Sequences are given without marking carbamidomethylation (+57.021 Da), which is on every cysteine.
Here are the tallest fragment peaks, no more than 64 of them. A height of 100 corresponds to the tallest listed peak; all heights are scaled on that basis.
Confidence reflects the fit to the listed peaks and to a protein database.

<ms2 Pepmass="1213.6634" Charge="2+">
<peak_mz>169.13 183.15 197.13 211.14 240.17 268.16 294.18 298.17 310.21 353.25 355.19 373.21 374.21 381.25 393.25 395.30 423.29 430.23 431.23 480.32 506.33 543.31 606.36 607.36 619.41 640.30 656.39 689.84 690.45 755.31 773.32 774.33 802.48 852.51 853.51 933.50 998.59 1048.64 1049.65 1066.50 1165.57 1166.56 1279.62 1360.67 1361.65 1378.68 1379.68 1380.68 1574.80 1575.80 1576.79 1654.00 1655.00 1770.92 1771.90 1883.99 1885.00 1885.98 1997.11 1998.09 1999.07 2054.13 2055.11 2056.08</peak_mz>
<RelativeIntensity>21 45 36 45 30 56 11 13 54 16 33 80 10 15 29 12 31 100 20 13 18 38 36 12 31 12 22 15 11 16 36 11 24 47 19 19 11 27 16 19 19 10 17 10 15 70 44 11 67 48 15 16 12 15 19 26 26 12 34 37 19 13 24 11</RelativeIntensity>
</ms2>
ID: no confident match

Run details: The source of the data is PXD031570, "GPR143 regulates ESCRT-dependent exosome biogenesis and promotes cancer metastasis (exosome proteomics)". The sample comes from Homo sapiens. Sample details: strain: MCF7; material: exosomes. For these measurements the instrument was Q Exactive. MS2 resolution: low (0.5 m/z tolerance).